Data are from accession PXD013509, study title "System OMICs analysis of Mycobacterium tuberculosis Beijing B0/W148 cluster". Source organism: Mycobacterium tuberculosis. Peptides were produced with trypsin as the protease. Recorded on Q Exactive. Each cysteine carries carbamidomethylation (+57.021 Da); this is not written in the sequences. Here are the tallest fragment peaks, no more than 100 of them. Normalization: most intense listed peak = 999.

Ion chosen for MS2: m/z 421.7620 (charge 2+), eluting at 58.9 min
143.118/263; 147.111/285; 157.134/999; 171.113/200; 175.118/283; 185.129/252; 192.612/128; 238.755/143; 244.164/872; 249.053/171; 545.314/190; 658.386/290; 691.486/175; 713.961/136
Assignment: AILGMLPK
Assignment confidence: 0.99
Calculated mass: 841.5095 Da; Error: -0.1 ppm; Share of listed intensity explained: 76%; Protein: Large ribosomal subunit protein uL13 (rplM, P9WHE1); Position in protein: 104-111; Order not shown by the fragments: A1-I2, G4-L6
Matched peaks:
143.118: int LG-CO
147.111: y1
157.134: a2
171.113: int LG
185.129: b2
244.164: y2
545.314: y5
658.386: y6